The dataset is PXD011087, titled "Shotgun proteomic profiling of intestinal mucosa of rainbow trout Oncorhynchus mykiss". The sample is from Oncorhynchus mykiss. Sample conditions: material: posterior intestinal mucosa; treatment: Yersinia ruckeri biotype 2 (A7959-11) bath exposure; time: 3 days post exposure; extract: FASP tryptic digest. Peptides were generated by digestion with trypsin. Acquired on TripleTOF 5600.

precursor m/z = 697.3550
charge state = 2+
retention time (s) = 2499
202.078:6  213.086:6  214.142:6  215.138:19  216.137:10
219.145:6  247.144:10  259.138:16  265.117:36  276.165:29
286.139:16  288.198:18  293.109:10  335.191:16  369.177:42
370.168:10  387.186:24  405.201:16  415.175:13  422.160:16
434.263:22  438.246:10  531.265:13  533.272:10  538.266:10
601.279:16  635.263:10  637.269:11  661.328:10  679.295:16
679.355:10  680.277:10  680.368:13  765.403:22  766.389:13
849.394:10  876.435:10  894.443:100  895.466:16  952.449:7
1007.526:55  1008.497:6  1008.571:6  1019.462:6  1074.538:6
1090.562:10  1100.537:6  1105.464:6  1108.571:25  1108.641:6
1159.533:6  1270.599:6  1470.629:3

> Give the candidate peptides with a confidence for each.
GDLTIETTEVTSK - 99%

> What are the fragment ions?
215.138,internal LT
216.137,y2-18
286.139,b3
335.191,y3
369.177,b4-18
387.186,b4
434.263,y4
765.403,y7
876.435,y8-18
894.443,y8
1007.526,y9
1090.562,y10-18
1108.571,y10

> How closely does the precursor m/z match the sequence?
The expected m/z is 697.3565, making the error -2.1 ppm.

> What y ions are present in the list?
y3, y4, y7, y8, y9 and y10.